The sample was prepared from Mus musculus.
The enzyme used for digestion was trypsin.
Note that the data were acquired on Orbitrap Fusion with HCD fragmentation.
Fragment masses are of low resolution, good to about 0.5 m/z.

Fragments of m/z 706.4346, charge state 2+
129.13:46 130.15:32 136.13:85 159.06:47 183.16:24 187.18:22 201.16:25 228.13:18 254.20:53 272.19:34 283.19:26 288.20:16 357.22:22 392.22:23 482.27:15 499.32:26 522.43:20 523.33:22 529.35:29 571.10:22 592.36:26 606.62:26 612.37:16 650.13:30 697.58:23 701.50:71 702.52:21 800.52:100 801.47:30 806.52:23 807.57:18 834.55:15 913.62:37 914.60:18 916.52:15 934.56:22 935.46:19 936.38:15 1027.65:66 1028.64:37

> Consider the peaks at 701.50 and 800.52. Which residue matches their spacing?
The gap comes to 99.02. The residue that fits is valine (V), residue mass 99.07.

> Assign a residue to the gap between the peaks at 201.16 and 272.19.
Spacing 71.03 -> alanine (A), residue mass 71.04.

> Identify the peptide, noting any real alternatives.
1) ISALNIVGDLLRK: 0.99

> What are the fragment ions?
129.13 y(1)-H2O; 183.16 b(2)-H2O; 201.16 b(2); 254.20 b(3)-H2O; 272.19 b(3); 357.22 a(4); 482.27 b(5)-NH3; 499.32 b(5); 529.35 y(4); 571.10 y(10) 2+; 606.62 y(11) 2+; 612.37 b(6); 650.13 y(12) 2+; 697.58 p-H2O 2+; 701.50 y(6); 702.52 y(6) isotope; 800.52 y(7); 801.47 y(7) isotope; 913.62 y(8); 914.60 y(8) isotope; 1027.65 y(9); 1028.64 y(9) isotope

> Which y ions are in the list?
y4, y6, y7, y8, y9, y10, y11 and y12.

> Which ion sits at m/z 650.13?
m/z: 650.13 | Ion: y(12) 2+ | Description: the last 12 residues (SALNIVGDLLRK), charge 2+

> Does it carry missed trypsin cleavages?
The enzyme failed to cut after R12, giving a count of 1.

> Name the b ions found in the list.
b2, b3, b5 and b6.